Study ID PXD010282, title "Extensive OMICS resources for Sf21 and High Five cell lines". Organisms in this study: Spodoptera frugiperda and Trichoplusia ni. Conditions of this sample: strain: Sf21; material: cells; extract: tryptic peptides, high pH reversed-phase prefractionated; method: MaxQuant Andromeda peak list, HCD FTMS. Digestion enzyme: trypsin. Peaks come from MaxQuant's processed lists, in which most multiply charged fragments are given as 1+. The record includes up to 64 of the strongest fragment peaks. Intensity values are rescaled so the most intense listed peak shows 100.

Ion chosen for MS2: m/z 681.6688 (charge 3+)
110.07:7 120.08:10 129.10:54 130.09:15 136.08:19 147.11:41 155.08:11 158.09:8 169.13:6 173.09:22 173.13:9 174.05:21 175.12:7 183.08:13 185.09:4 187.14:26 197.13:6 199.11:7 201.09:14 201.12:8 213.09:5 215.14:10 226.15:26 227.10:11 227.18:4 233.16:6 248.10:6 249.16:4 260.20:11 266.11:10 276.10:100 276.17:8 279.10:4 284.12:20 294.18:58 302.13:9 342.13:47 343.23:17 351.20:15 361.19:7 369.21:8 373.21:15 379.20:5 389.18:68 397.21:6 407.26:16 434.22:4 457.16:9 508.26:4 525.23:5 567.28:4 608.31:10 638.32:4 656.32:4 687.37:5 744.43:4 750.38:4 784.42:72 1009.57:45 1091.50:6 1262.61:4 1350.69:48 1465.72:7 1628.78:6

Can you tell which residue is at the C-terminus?
Lysine [K].

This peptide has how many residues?
It contains 18 residues.

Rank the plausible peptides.
EATLYDPEDPKPPNSELK [0.99]

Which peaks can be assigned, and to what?
129.10 -> y1-H2O; 130.09 -> y1-NH3; 136.08 -> imm(Y); 147.11 -> y1; 173.09 -> a2; 183.08 -> b2-H2O; 201.09 -> b2; 260.20 -> y2; 284.12 -> b3-H2O; 302.13 -> b3; 342.13 -> int DPE; 397.21 -> b4-H2O; 457.16 -> int DPED; 525.23 -> int PPNSE; 567.28 -> int PEDPK; 638.32 -> int PPNSEL; 687.37 -> y6; 784.42 -> y7; 1009.57 -> y9; 1350.69 -> y12; 1465.72 -> y13; 1628.78 -> y14

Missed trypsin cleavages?
Zero.

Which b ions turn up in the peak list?
b2 and b3.

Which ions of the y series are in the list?
y1, y2, y6, y7, y9, y12, y13 and y14.

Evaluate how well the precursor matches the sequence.
With a calculated m/z of 681.6687, the error comes to +0.1 ppm.